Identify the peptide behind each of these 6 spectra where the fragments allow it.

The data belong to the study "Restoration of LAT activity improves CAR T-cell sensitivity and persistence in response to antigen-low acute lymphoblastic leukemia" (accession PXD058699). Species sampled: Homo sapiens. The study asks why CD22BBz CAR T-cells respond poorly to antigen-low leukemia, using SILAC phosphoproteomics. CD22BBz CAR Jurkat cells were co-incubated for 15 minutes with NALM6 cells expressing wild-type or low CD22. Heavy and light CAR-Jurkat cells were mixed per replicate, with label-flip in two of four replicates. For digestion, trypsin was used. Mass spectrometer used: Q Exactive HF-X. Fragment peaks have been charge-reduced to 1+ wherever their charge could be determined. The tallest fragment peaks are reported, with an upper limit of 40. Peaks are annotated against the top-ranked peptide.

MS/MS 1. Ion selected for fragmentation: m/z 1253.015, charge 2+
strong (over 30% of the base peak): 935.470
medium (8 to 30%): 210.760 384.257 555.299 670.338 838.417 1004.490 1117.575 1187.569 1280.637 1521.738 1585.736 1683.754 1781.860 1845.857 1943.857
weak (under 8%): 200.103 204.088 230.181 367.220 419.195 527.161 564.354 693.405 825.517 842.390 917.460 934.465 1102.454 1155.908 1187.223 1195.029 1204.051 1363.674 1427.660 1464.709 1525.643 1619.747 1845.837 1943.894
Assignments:
- y8, 935.470
- y4, 555.299
- y16-H3PO4, 1845.857
- y9-H3PO4, 1004.490
- y10-H3PO4, 1117.575
- y7, 838.417
- y16, 1943.857
- y11-H3PO4, 1280.637
- y14-H3PO4, 1585.736
- y8-H2O, 917.460
- y12, 1525.643
- y12-H3PO4, 1427.660
- y2, 367.220
- int PYGT, 419.195
- b2, 200.103
Proposed sequence: QADSC[Carbamidomethyl]PYGTM[Oxidation]YLS[Phospho]PPADTSWR[Label:13C(6)]
Probability correct: 99%
PTMs: carbamidomethylation on C5, oxidation on M10, phosphorylation on S13 and a heavy SILAC label on R21
Chemical formula: C98[13C]6H152N27O39PS2
Source protein: CREB-regulated transcription coactivator 1 (CRTC1, Q6UUV9)
Position in protein: 127-147
Neutral mass: 2504.015 Da
Order not fixed by the main ion series: Q1-A2, D3-C5, P6-T9, M10-S13, P15-D17, T18-S19, W20-R21

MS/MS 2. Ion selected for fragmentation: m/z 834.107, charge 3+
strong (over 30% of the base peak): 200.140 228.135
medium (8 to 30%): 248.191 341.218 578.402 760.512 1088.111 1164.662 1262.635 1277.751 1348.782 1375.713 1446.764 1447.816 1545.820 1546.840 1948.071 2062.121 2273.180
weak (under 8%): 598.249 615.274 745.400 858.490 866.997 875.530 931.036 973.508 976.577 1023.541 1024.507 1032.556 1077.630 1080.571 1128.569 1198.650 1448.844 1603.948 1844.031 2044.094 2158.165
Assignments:
- a2, 200.140
- b2, 228.135
- y20-H3PO4, 2062.121
- y13-H3PO4, 1348.782
- y11, 1262.635
- y11-H3PO4, 1164.662
- y5, 578.402
- b3, 341.218
- y19-H3PO4, 1948.071
- y21-H3PO4²⁺, 1088.111
- y13, 1446.764
- y2, 248.191
- y12, 1375.713
- y12-H3PO4, 1277.751
- y21, 2273.180
- y7-H3PO4, 760.512
- y14, 1545.820
- y16-H3PO4, 1603.948
- y19²⁺, 1023.541
- y7, 858.490
- y6, 745.400
- y21-NH3²⁺, 1128.569
- y9-H3PO4, 976.577
- y18-H3PO4²⁺, 931.036
- y10-H3PO4, 1077.630
- y17-H3PO4²⁺, 866.997
- y8-H3PO4, 875.530
- y8, 973.508
Proposed sequence: NIINSQEGVVALSTTDIS[Phospho]PAR[Label:13C(6)]PK[Label:2H(4)]
Probability correct: 99%
PTMs: phosphorylation on S18, a heavy SILAC label on R21 and a SILAC label on K23
Chemical formula: C97[13C]6H173[2H]4N30O39P
Source protein: PCNA-interacting partner (PARPBP, Q9NWS1)
Position in protein: 315-337
Neutral mass: 2499.299 Da
Order not fixed by the main ion series: N1-I2, S5-V9, S13-T15, P19-R21, P22-K23

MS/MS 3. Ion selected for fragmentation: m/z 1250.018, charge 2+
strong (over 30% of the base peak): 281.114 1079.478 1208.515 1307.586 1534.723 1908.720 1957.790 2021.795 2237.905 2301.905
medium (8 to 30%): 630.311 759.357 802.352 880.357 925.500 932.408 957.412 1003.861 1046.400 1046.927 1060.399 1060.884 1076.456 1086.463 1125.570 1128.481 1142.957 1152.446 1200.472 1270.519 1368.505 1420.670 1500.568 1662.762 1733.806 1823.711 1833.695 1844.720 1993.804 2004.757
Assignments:
- b20-NH3, 2301.905
- y10, 1208.515
- y9, 1079.478
- y19-H2O, 2237.905
- y11, 1307.586
- y13, 1534.723
- y15, 1733.806
- y13-NH3²⁺, 759.357
- y14, 1662.762
- y8, 932.408
- y12, 1420.670
- y19²⁺, 1128.481
Proposed sequence: ENPS[Phospho]EEAQNLVEFTDEEGYGR[Label:13C(6)]
Probability correct: 90%
PTMs: phosphorylation on S4 and a heavy SILAC label on R21
Chemical formula: C95[13C]6H150N27O45P
Source protein: Splicing factor 3A subunit 3 (SF3A3, Q12874)
Position in protein: 118-138
Neutral mass: 2498.021 Da
Order not fixed by the main ion series: E1-N2, P3-E6, T14-R21

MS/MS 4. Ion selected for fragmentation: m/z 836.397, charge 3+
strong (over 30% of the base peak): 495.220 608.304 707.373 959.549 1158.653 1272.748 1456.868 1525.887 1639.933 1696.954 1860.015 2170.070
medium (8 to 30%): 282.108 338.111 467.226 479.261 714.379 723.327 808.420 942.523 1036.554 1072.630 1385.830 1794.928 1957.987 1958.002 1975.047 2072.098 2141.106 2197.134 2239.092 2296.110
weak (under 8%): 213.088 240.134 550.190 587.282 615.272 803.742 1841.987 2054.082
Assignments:
- y17-H3PO4, 1860.015
- y16-H3PO4, 1696.954
- y19, 2170.070
- y11, 1272.748
- y8, 959.549
- y13, 1456.868
- y14-H3PO4, 1525.887
- y15-H3PO4, 1639.933
- y20-H3PO4, 2239.092
- y16, 1794.928
- y19-H3PO4, 2072.098
- y12, 1385.830
- y18-H3PO4, 1975.047
- y19-H3PO4²⁺, 1036.554
- y21-H3PO4, 2296.110
- b3, 338.111
- y17, 1957.987
- y9, 1072.630
- y8-NH3, 942.523
- precursor-H3PO4³⁺, 803.742
- b6-H3PO4, 615.272
- b3-H3PO4, 240.134
- b5, 550.190
- int PD, 213.088
Proposed sequence: LGS[Phospho]PDYGNS[Phospho]ALLSLPGYR[Label:13C(6)]PTTR[Label:13C(6)]
Probability correct: 98%
PTMs: phosphorylation on S3, phosphorylation on S9, a heavy SILAC label on R18 and a heavy SILAC label on R22
Chemical formula: C91[13C]12H165N29O39P2
Source protein: Nuclear mitotic apparatus protein 1 (NUMA1, Q14980)
Position in protein: 1860-1881
Neutral mass: 2506.169 Da
Order not fixed by the main ion series: L1-S3, P4-D5, G7-S9, L12-S13, P15-R22

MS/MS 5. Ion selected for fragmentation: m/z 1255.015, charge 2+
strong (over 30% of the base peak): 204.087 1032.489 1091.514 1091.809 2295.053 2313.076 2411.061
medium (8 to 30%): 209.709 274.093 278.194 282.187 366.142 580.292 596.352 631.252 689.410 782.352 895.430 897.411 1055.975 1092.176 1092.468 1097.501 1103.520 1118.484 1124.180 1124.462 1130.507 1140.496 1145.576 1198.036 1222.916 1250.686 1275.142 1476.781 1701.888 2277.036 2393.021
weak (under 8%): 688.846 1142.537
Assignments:
- y9, 1032.489
- y7, 782.352
- y10, 1145.576
- y8, 895.430
- y5, 580.292
- b6, 631.252
Proposed sequence: IAC[Carbamidomethyl]NGDASS[Phospho]S[Phospho]QIIHISDENEGK[Label:2H(4)]
Probability correct: 35%
Not ruled out: IAC[Carbamidomethyl]NGDAS[Phospho]SS[Phospho]QIIHISDENEGK[Label:2H(4)], 30%; IAC[Carbamidomethyl]NGDAS[Phospho]S[Phospho]SQIIHISDENEGK[Label:2H(4)], 25%
The peaks do not settle the modification site.
Source protein: ATPase family AAA domain-containing protein 2 (ATAD2, Q6PL18)
Position in protein: 1268-1289
Neutral mass: 2508.015 Da

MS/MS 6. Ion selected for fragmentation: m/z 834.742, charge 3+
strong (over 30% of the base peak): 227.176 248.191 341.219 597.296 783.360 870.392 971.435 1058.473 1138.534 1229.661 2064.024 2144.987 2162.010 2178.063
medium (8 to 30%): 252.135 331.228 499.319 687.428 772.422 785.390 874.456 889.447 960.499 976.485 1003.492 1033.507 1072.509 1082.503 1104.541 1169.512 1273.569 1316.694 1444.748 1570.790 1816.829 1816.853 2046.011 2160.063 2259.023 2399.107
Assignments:
- y10, 1058.473
- y20, 2162.010
- y5, 597.296
- y20-H3PO4, 2064.024
- y21-H3PO4, 2178.063
- y8, 870.392
- b2, 227.176
- y7, 783.360
- y9, 971.435
- b11, 1229.661
- y2, 248.191
- b3, 341.219
- y21²⁺, 1138.534
- y20-NH3, 2144.987
- b12, 1316.694
- y21-NH3, 2259.023
- y5-H3PO4, 499.319
- b6, 687.428
- y12, 1273.569
- y10-H3PO4, 960.499
- y8-H3PO4, 772.422
- y20-H2O²⁺, 1072.509
- b13, 1444.748
- y11-NH3, 1169.512
- y3-H3PO4, 331.228
Proposed sequence: LLNPSR[Label:13C(6)]PQSTESQSTSGEPAT[Phospho]PK[Label:2H(4)]
Probability correct: 99%
PTMs: a heavy SILAC label on R6, phosphorylation on T21 and a SILAC label on K23
Chemical formula: C94[13C]6H163[2H]4N30O42P
Source protein: MSL complex subunit 3B (MSL3B, P0C860)
Position in protein: 148-170
Neutral mass: 2501.204 Da
Order not fixed by the main ion series: P4-R6, P7-E11, G17-E18, P19-T21, P22-K23